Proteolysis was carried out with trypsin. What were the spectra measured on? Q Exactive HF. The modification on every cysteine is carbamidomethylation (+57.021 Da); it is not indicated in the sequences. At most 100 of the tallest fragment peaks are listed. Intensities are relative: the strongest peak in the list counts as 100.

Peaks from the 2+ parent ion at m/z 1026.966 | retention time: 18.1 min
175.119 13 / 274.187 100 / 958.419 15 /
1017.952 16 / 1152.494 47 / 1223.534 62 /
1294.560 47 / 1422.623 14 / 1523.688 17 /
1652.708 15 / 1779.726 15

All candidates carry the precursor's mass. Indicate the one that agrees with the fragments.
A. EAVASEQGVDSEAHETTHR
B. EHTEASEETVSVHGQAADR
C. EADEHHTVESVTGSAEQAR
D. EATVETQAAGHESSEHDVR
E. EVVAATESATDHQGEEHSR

Candidate D, EATVETQAAGHESSEHDVR. In terms of matched b and y ions, the counts are 1 for A, 1 for B, 1 for C, 10 for D and 1 for E.

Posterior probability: 99%
Ions assigned: y1 +R = 175.119; y2 +V = 274.187; y8 = 958.419; y10 +GH = 1152.494; y11 +A = 1223.534; y12 +A = 1294.560; y13 +Q = 1422.623; y14 +T = 1523.688; y15 +E = 1652.708; b17 = 1779.726; p-18(2+) = 1017.952